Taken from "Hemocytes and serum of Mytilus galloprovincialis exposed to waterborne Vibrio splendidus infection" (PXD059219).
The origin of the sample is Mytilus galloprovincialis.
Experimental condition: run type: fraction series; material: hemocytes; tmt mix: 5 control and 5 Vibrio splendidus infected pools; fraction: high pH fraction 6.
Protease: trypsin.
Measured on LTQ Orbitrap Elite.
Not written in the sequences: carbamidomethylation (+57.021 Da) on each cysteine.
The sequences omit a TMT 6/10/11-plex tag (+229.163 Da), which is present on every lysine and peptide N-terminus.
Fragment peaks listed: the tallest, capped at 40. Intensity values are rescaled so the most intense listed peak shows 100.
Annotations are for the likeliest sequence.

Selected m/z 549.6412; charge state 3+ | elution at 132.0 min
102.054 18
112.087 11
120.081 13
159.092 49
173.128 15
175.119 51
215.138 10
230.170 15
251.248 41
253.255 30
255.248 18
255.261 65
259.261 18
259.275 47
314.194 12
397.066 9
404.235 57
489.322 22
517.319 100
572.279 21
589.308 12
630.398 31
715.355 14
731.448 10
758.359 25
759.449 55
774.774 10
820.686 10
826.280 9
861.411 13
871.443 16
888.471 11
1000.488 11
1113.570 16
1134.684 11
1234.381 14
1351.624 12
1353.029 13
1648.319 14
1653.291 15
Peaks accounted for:
ion	m/z
y1	175.119
y4	589.308
y6	888.471
b2	404.235
b3	517.319
b4	630.398
b5	759.449
y2-NH3	314.194
y4-NH3	572.279
y5-NH3	758.359
y6-NH3	871.443
y7-NH3	1000.488
y8-NH3	1113.570
a3	489.322
a5	731.448
Imm-E	102.054
Imm-R-NH3	112.087
Imm-W	159.092
intact tag	230.170
Interpretation: SSLLELWEERR, 99%
Chemical formula: C70[13C]4H120N19[15N]O22
Monoisotopic mass: 1645.8991 Da
Precursor mass error: +1.6 ppm
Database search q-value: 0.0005
Organism: Mytilus galloprovincialis
Precursor neutral mass: 1645.902 Da